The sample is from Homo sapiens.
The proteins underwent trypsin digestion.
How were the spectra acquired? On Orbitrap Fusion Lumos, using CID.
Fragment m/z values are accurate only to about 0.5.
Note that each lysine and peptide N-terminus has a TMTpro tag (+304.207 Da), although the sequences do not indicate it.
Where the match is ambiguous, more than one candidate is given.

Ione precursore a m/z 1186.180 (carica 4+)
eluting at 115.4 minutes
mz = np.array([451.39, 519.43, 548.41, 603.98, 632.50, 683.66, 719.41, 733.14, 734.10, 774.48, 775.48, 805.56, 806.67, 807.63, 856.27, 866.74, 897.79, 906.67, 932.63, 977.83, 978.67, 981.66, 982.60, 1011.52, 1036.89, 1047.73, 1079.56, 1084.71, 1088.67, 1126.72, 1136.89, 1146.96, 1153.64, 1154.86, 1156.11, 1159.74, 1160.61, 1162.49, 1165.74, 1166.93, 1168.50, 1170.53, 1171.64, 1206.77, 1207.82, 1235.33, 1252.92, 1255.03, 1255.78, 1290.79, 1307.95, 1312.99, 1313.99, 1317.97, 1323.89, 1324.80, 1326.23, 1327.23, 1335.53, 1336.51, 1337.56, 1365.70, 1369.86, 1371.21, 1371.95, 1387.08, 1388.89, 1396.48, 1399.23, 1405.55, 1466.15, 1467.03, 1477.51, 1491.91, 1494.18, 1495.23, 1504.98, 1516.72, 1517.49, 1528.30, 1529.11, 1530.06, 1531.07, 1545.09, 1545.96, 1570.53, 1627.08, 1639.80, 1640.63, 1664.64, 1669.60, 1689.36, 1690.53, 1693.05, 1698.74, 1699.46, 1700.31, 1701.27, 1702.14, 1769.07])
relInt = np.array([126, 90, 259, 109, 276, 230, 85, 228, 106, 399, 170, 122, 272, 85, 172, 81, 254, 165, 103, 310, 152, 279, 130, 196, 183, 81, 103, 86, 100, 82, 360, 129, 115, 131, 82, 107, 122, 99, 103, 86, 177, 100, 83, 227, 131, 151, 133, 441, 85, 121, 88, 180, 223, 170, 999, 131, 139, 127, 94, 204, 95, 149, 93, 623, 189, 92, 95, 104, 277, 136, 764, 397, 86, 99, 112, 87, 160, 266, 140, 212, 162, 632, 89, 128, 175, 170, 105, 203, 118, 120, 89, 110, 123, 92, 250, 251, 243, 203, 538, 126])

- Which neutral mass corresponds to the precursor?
  The calculation (m/z − 1.00728) × 4 returns 4740.691 Da.

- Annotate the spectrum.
  451.39 y1; 519.43 b2; 548.41 y2; 632.50 b3; 733.14 b11++; 774.48 y4; 775.48 y4 isotope; 806.67 b12++; 906.67 b14++; 977.83 y17+++; 981.66 b6 or b16-H2O++; 1206.77 y5; 1207.82 y5 isotope; 1252.92 y13++; 1323.89 b27+++; 1365.70 b10; 1371.21 y28+++; 1466.15 y17++; 1491.91 y7; 1516.72 y18++; 1639.80 y20++; 1689.36 y21++

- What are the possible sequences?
  TLLPHDPTADVFVTPAEEKPIEIQWVKPEPK [99%]

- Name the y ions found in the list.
  y1, y2, y4, y5, y7, y13, y17, y18, y20, y21 and y28.

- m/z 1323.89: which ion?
  The peak at m/z 1323.89 is assigned to b27+++, which represents the first 27 residues (TLLPHDPTADVFVTPAEEKPIEIQWVK), charge 3+.

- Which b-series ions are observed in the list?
  b2, b3, b10, b11, b12, b14 and b27.